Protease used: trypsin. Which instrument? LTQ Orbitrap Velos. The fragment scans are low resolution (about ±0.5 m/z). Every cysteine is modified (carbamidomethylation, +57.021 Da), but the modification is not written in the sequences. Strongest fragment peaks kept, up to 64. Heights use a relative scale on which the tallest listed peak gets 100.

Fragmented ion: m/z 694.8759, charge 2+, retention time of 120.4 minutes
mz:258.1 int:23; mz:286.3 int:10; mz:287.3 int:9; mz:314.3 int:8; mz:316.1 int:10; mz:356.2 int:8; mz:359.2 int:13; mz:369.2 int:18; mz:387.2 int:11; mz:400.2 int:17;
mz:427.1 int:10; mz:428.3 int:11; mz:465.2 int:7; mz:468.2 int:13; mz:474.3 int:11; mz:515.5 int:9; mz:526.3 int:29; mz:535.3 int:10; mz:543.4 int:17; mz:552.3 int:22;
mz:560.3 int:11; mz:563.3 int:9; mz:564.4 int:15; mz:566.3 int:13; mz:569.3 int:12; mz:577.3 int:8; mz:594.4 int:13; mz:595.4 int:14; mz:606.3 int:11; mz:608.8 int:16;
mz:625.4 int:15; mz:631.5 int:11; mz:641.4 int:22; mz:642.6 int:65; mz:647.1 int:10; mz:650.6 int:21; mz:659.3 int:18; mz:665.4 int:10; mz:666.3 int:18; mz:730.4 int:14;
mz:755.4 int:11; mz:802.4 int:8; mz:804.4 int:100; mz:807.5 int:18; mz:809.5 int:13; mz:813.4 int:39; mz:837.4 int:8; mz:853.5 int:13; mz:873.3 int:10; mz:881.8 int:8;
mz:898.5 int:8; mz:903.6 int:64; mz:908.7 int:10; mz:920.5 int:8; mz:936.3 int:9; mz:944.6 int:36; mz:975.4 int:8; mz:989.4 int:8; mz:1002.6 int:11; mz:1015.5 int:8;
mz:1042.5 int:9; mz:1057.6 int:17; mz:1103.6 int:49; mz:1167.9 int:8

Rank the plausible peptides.
VWTVVYDHLTR
Confidence: 99%
Alternatives: none

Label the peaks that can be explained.
526.3 = y(4), 641.4 = y(5), 804.4 = y(6), 903.6 = y(7), 1002.6 = y(8), 1103.6 = y(9), 286.3 = b(2), 387.2 = b(3), 369.2 = b(3)-H2O, 468.2 = b(4)-H2O, 730.4 = b(6)-H2O, 359.2 = a(3), 258.1 = a(2) or y(2)-H2O

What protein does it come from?
phenylalanine 4-monooxygenase (CGC20_13430, A0A504WV41), residues 538 to 548 (not unique: other genes encoding it, 1).

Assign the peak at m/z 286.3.
Assignment for m/z 286.3: b(2), i.e. the first 2 residues (VW), charge 1+.

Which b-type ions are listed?
b2 and b3.

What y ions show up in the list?
y4, y5, y6, y7, y8 and y9.